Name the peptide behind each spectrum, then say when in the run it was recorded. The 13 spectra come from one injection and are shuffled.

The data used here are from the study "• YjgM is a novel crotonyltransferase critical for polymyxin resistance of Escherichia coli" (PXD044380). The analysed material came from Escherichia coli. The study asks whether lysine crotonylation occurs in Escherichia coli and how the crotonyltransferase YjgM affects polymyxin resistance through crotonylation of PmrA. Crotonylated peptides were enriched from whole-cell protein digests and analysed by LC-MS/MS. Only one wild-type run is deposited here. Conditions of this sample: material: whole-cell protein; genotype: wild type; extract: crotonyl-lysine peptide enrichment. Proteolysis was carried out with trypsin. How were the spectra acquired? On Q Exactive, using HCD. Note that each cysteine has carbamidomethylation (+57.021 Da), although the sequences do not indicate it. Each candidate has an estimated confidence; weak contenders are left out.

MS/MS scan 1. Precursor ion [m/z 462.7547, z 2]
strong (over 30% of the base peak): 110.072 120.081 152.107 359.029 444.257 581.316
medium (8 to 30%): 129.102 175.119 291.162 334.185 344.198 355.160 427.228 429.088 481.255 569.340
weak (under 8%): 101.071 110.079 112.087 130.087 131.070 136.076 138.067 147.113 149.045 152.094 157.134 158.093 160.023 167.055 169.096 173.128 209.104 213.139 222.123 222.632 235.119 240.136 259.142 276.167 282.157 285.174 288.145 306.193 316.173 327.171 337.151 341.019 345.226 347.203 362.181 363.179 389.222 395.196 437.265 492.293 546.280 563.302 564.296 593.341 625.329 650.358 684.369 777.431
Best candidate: FK[Crotonyl]HPATR (0.99)
Marked peaks:
- 175.119: y1
- 276.167: y2
- 347.203: y3
- 444.257: y4
- 222.632: y4^2
- 581.316: y5
- 291.162: y5^2
- 777.431: y6
- 389.222: y6^2
- 344.198: b2
- 481.255: b3
- 158.093: y1-NH3
- 259.142: y2-NH3
- 427.228: y4-NH3
- 563.302: y5-H2O
- 282.157: y5-H2O^2
- 327.171: b2-NH3
- 316.173: b5-H2O^2
- 169.096: internal PA
- 235.119: internal HP
- 306.193: internal K[Crotonyl]H-CO
- 334.185: internal K[Crotonyl]H
- 110.072: Imm-H
- 112.087: Imm-R-NH3
- 120.081: Imm-F
Recorded at 3.9 min

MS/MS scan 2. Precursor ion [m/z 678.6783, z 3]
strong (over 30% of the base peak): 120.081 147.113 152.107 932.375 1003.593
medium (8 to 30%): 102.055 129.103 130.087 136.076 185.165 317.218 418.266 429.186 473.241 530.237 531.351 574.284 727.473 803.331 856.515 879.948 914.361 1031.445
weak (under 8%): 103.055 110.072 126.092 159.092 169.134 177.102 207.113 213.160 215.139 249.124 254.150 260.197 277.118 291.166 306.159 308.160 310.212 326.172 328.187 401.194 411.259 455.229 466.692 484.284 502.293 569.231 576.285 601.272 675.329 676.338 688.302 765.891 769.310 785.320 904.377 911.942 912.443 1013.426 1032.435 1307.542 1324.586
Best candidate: YAGHTASDEVFEK[Crotonyl]LTGIK (0.99)
Marked peaks:
- 147.113: y1
- 260.197: y2
- 317.218: y3
- 418.266: y4
- 531.351: y5
- 727.473: y6
- 856.515: y7
- 502.293: y8^2
- 429.186: b4
- 530.237: b5
- 601.272: b6
- 688.302: b7
- 803.331: b8
- 932.375: b9
- 466.692: b9^2
- 1031.445: b10
- 129.103: y1-H2O
- 130.087: y1-NH3
- 785.320: b8-H2O
- 914.361: b9-H2O
- 1013.426: b10-H2O
- 207.113: a2
- 401.194: a4
- 904.377: a9
- 215.139: internal LT
- 249.124: internal FE-CO
- 277.118: internal FE
- 308.160: internal EK[Crotonyl]-H2O
- 310.212: internal K[Crotonyl]L
- 326.172: internal EK[Crotonyl]
- 411.259: internal K[Crotonyl]LT
- 455.229: internal FEK[Crotonyl]-H2O
- 473.241: internal FEK[Crotonyl]
- 102.055: Imm-E
- 110.072: Imm-H
- 120.081: Imm-F
- 136.076: Imm-Y
Recorded at 40.3 min

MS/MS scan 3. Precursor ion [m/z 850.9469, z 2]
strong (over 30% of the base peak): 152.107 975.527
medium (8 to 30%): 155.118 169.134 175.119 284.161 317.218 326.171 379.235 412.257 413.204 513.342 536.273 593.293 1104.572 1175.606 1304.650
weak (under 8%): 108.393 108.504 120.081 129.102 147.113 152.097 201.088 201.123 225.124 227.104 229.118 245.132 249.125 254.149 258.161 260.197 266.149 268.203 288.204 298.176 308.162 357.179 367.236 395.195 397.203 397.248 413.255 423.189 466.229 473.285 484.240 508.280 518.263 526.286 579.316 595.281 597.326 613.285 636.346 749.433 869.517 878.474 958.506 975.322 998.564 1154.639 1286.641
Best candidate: LSK[Crotonyl]EAEPEIYNAIR (0.99)
Marked peaks:
- 175.119: y1
- 288.204: y2
- 473.285: y4
- 636.346: y5
- 749.433: y6
- 878.474: y7
- 975.527: y8
- 1104.572: y9
- 1175.606: y10
- 1304.650: y11
- 201.123: b2
- 397.248: b3
- 526.286: b4
- 597.326: b5
- 958.506: y8-NH3
- 1286.641: y11-H2O
- 379.235: b3-H2O
- 508.280: b4-H2O
- 579.316: b5-H2O
- 395.195: internal SK[Crotonyl]E-H2O
- 413.204: internal SK[Crotonyl]E
- 484.240: internal SK[Crotonyl]EA
Recorded at 29.9 min

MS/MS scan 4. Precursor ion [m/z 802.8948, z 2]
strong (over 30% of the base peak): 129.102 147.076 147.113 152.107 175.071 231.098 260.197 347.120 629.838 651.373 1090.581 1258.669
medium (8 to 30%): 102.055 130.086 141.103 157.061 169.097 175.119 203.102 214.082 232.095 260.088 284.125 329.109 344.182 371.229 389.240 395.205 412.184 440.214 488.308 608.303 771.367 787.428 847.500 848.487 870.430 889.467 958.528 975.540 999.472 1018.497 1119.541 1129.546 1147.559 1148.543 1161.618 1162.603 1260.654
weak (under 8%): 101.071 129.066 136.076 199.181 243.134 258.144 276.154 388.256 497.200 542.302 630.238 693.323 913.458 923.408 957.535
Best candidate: SSGDPADQK[Crotonyl]YVELK (0.99)
Marked peaks:
- 147.113: y1
- 260.197: y2
- 389.240: y3
- 488.308: y4
- 651.373: y5
- 847.500: y6
- 1090.581: y8
- 1161.618: y9
- 1258.669: y10
- 629.838: y10^2
- 175.071: b2
- 232.095: b3
- 347.120: b4
- 630.238: b7
- 129.102: y1-H2O
- 130.086: y1-NH3
- 371.229: y3-H2O
- 957.535: y7-H2O
- 958.528: y7-NH3
- 157.061: b2-H2O
- 214.082: b3-H2O
- 329.109: b4-H2O
- 497.200: b6-H2O
- 147.076: a2
- 141.103: internal PA-CO
- 169.097: internal PA
- 243.134: internal EL
- 260.088: internal SGD
- 284.125: internal DPA
- 412.184: internal PADQ
- 440.214: internal DQK[Crotonyl]
- 608.303: internal PADQK[Crotonyl]
- 771.367: internal PADQK[Crotonyl]Y
- 101.071: Imm-Q
- 102.055: Imm-E
- 136.076: Imm-Y
Recorded at 20.6 min

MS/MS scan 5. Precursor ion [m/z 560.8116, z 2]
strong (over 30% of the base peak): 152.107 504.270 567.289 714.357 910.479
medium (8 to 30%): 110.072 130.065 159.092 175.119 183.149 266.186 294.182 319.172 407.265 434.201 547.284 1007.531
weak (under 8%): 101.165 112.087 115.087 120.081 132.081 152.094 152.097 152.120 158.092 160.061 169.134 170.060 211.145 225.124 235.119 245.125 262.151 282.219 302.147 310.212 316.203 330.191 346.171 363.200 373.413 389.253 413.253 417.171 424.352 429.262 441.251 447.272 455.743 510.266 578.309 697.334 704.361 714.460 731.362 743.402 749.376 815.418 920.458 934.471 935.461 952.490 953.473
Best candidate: LPK[Crotonyl]FGFTSR (0.99)
Marked peaks:
- 175.119: y1
- 262.151: y2
- 363.200: y3
- 510.266: y4
- 567.289: y5
- 714.357: y6
- 910.479: y7
- 455.743: y7^2
- 1007.531: y8
- 504.270: y8^2
- 211.145: b2
- 407.265: b3
- 158.092: y1-NH3
- 245.125: y2-NH3
- 346.171: y3-NH3
- 697.334: y6-NH3
- 389.253: b3-H2O
- 183.149: a2
- 266.186: internal PK[Crotonyl]-CO
- 294.182: internal PK[Crotonyl]
- 441.251: internal PK[Crotonyl]F
- 112.087: Imm-R-NH3
- 120.081: Imm-F
Recorded at 28.5 min

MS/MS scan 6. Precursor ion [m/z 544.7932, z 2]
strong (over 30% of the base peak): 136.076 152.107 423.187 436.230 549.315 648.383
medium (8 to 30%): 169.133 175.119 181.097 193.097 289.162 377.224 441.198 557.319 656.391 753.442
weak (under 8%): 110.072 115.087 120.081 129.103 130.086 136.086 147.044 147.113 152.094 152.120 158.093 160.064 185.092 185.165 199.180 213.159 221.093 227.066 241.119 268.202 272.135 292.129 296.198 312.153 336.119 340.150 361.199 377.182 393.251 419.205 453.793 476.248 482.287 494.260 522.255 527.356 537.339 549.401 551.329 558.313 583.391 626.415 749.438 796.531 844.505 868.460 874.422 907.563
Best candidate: EDK[Crotonyl]VIFGGR (0.99)
Marked peaks:
- 175.119: y1
- 289.162: y3
- 436.230: y4
- 549.315: y5
- 648.383: y6
- 844.505: y7
- 441.198: b3
- 158.093: y1-NH3
- 272.135: y3-NH3
- 419.205: y4-NH3
- 227.066: b2-H2O
- 423.187: b3-H2O
- 522.255: b4-H2O
- 120.081: Imm-F
Recorded at 21.0 min

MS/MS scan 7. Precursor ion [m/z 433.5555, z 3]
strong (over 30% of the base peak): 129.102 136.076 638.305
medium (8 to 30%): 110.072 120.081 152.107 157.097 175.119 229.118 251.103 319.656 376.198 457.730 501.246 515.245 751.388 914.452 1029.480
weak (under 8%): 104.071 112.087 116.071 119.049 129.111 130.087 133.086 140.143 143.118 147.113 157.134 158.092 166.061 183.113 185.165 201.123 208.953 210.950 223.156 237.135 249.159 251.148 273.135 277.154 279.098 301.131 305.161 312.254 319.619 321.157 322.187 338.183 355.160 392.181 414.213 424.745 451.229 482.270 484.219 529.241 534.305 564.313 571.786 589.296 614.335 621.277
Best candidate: GVIDYLHYYR (0.99)
Marked peaks:
- 175.119: y1
- 338.183: y2
- 501.246: y3
- 638.305: y4
- 319.656: y4^2
- 751.388: y5
- 376.198: y5^2
- 914.452: y6
- 457.730: y6^2
- 1029.480: y7
- 515.245: y7^2
- 571.786: y8^2
- 157.097: b2
- 158.092: y1-NH3
- 321.157: y2-NH3
- 484.219: y3-NH3
- 621.277: y4-NH3
- 129.102: a2
- 201.123: internal ID-CO
- 223.156: internal LH-CO
- 229.118: internal ID
- 249.159: internal YL-CO
- 251.103: internal DY-CO
- 251.148: internal LH
- 273.135: internal HY-CO
- 277.154: internal YL
- 279.098: internal DY
- 301.131: internal HY
- 392.181: internal IDY
- 414.213: internal YLH
- 529.241: internal DYLH
- 110.072: Imm-H
- 112.087: Imm-R-NH3
- 136.076: Imm-Y
Recorded at 26.5 min

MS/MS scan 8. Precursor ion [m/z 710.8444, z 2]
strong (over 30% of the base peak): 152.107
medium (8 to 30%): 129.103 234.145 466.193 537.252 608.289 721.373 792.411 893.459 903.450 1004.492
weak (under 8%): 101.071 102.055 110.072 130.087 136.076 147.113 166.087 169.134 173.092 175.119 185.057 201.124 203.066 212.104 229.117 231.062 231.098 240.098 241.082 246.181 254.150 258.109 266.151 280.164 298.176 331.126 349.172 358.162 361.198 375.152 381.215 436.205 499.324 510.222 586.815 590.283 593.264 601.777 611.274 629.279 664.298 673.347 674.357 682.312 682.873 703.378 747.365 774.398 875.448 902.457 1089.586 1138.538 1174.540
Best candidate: DDTK[Crotonyl]TAIATSDSK (0.99)
Marked peaks:
- 147.113: y1
- 234.145: y2
- 349.172: y3
- 436.205: y4
- 537.252: y5
- 608.289: y6
- 721.373: y7
- 792.411: y8
- 893.459: y9
- 1089.586: y10
- 231.062: b2
- 629.279: b5
- 129.103: y1-H2O
- 130.087: y1-NH3
- 590.283: y6-H2O
- 774.398: y8-H2O
- 875.448: y9-H2O
- 586.815: y11-H2O^2
- 510.222: b4-H2O
- 611.274: b5-H2O
- 682.312: b6-H2O
- 203.066: a2
- 375.152: internal ATSD
Recorded at 9.8 min

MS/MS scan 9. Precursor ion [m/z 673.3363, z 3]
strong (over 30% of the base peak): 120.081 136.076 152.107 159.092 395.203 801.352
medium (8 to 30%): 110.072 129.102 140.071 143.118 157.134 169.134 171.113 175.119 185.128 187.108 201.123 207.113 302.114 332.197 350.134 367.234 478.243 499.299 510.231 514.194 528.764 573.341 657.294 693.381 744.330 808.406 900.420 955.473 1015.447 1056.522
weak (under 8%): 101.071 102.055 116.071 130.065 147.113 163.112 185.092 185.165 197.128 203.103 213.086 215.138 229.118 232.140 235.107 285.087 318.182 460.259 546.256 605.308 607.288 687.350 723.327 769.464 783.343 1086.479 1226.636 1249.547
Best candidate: LAFAGLK[Crotonyl]YADVGSFDYGR (0.99)
Marked peaks:
- 175.119: y1
- 232.140: y2
- 395.203: y3
- 510.231: y4
- 657.294: y5
- 744.330: y6
- 801.352: y7
- 900.420: y8
- 1015.447: y9
- 1086.479: y10
- 1249.547: y11
- 185.128: b2
- 332.197: b3
- 460.259: b5
- 573.341: b6
- 769.464: b7
- 783.343: y7-H2O
- 157.134: a2
- 143.118: internal GL-CO
- 171.113: internal GL
- 207.113: internal YA-CO
- 235.107: internal YA
- 350.134: internal YAD
- 367.234: internal GLK[Crotonyl]
- 546.256: internal K[Crotonyl]YAD
- 120.081: Imm-F
- 136.076: Imm-Y
Recorded at 46.8 min

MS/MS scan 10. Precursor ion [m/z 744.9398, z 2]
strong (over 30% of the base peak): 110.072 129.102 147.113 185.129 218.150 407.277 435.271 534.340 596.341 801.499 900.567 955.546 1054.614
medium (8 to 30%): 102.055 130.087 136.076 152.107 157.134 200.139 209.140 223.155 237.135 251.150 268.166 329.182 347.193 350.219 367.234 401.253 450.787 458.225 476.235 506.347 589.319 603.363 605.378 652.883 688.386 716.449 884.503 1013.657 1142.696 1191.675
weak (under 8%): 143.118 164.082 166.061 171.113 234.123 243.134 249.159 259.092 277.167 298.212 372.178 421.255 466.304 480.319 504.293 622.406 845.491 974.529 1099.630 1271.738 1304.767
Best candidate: ALLHVAK[Crotonyl]VIEEAK (0.99)
Marked peaks:
- 147.113: y1
- 218.150: y2
- 347.193: y3
- 476.235: y4
- 589.319: y5
- 688.386: y6
- 884.503: y7
- 955.546: y8
- 1054.614: y9
- 1191.675: y10
- 596.341: y10^2
- 1304.767: y11
- 652.883: y11^2
- 185.129: b2
- 298.212: b3
- 435.271: b4
- 534.340: b5
- 605.378: b6
- 801.499: b7
- 401.253: b7^2
- 900.567: b8
- 450.787: b8^2
- 1013.657: b9
- 1142.696: b10
- 1271.738: b11
- 129.102: y1-H2O
- 130.087: y1-NH3
- 200.139: y2-H2O
- 329.182: y3-H2O
- 458.225: y4-H2O
- 157.134: a2
- 407.277: a4
- 506.347: a5
- 143.118: internal VA-CO
- 171.113: internal VA
- 209.140: internal HV-CO
- 223.155: internal LH-CO
- 237.135: internal HV
- 243.134: internal IE
- 251.150: internal LH
- 259.092: internal EE
- 268.166: internal AK[Crotonyl]
- 350.219: internal LHV
- 367.234: internal VAK[Crotonyl]
- 372.178: internal IEE
- 421.255: internal LHVA
- 466.304: internal VAK[Crotonyl]V
- 480.319: internal AK[Crotonyl]VI
- 504.293: internal HVAK[Crotonyl]
- 102.055: Imm-E
- 110.072: Imm-H
Recorded at 28.6 min

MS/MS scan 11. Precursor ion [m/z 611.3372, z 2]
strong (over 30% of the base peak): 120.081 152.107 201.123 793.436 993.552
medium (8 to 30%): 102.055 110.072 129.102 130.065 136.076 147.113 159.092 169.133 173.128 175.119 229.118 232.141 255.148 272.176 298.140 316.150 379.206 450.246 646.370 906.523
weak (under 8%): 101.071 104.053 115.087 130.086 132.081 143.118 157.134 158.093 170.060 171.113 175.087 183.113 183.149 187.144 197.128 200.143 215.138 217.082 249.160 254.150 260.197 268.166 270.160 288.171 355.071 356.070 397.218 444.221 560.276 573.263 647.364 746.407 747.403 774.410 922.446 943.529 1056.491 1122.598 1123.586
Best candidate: VESLFK[Crotonyl]AFGR (0.99)
Marked peaks:
- 175.119: y1
- 232.141: y2
- 379.206: y3
- 450.246: y4
- 646.370: y5
- 793.436: y6
- 397.218: y6^2
- 906.523: y7
- 993.552: y8
- 1122.598: y9
- 229.118: b2
- 316.150: b3
- 158.093: y1-NH3
- 298.140: b3-H2O
- 201.123: a2
- 217.082: internal ES
- 268.166: internal K[Crotonyl]A
- 102.055: Imm-E
- 120.081: Imm-F
Recorded at 36.5 min

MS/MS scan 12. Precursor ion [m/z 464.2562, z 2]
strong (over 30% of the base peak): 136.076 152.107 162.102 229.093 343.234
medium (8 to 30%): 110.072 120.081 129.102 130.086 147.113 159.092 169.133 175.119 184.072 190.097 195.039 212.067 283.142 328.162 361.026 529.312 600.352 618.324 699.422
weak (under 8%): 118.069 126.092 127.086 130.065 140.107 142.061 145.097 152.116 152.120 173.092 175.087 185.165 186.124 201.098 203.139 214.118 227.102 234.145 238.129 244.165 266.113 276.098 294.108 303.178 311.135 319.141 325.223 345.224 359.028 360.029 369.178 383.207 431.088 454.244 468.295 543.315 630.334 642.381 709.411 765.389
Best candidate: NNVAWK[Crotonyl]K (0.99)
Marked peaks:
- 147.113: y1
- 343.234: y2
- 529.312: y3
- 600.352: y4
- 699.422: y5
- 229.093: b2
- 328.162: b3
- 129.102: y1-H2O
- 130.086: y1-NH3
- 325.223: y2-H2O
- 212.067: b2-NH3
- 311.135: b3-NH3
- 201.098: a2
- 454.244: internal AWK[Crotonyl]
- 159.092: Imm-W
Recorded at 9.9 min

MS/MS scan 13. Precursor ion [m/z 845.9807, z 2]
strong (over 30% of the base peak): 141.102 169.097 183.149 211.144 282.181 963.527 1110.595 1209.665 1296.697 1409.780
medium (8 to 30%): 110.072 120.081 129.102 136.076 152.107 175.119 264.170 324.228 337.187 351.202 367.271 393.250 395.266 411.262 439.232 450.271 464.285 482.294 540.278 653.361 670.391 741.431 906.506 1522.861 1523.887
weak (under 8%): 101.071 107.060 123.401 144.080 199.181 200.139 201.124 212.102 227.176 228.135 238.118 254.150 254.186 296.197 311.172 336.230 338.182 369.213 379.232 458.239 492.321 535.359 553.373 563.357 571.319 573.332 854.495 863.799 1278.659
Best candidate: APLLSVFGGK[Crotonyl]LTTYR (0.99)
Marked peaks:
- 175.119: y1
- 338.182: y2
- 439.232: y3
- 540.278: y4
- 653.361: y5
- 906.506: y7
- 963.527: y8
- 1110.595: y9
- 1209.665: y10
- 1296.697: y11
- 1409.780: y12
- 1522.861: y13
- 169.097: b2
- 282.181: b3
- 395.266: b4
- 482.294: b5
- 264.170: b3-H2O
- 464.285: b5-H2O
- 563.357: b6-H2O
- 141.102: a2
- 254.186: a3
- 367.271: a4
- 183.149: internal PL-CO
- 199.181: internal LL-CO
- 201.124: internal LS
- 211.144: internal PL
- 227.176: internal LL
- 254.150: internal GK[Crotonyl]
- 311.172: internal GGK[Crotonyl]
- 324.228: internal PLL
- 393.250: internal K[Crotonyl]LT-H2O
- 411.262: internal K[Crotonyl]LT
- 458.239: internal FGGK[Crotonyl]
- 120.081: Imm-F
- 136.076: Imm-Y
Recorded at 48.2 min